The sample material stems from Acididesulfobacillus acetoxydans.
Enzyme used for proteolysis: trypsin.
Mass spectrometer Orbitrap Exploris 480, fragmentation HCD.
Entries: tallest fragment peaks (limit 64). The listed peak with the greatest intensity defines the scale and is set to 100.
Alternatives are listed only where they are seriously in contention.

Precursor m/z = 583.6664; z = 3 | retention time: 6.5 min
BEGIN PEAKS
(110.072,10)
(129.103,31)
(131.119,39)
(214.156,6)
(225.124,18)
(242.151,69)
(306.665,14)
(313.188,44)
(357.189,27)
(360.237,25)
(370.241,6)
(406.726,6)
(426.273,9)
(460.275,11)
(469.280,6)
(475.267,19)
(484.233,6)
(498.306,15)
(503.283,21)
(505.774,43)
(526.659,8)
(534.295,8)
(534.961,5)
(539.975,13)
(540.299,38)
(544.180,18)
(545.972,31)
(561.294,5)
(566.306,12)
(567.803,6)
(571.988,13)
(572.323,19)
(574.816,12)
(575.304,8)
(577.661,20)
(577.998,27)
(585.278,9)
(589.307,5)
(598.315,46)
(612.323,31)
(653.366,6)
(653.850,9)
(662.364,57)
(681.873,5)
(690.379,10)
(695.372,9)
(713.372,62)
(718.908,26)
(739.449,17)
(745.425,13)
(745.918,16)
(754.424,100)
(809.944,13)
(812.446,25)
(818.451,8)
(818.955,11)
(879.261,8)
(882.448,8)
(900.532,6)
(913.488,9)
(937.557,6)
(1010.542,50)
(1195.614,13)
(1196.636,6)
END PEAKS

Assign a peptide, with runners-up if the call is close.
LQALKGQPTVTHDGRK
Estimated confidence: 99%

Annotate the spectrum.
  360.237 y3
  475.267 y4
  612.323 y5
  306.665 y5 2+
  713.372 y6
  357.189 y6 2+
  812.446 y7
  406.726 y7 2+
  913.488 y8
  1010.542 y9
  505.774 y9 2+
  1195.614 y11
  598.315 y11 2+
  662.364 y12 2+
  718.908 y13 2+
  754.424 y14 2+
  503.283 y14 3+
  818.451 y15 2+
  545.972 y15 3+
  242.151 b2
  313.188 b3
  426.273 b4
  739.449 b7
  937.557 b9
  469.280 b9 2+
  129.103 y1-H2O
  561.294 y10-NH3 2+
  589.307 y11-H2O 2+
  653.850 y12-NH3 2+
  745.425 y14-H2O 2+
  745.918 y14-NH3 2+
  809.944 y15-NH3 2+
  225.124 b2-NH3
  460.275 b9-H2O 2+
  214.156 a2
  577.661 p-H2O 3+
  110.072 imm H
  577.998 p-H2O 3+ 13C
  818.955 y15 2+ 13C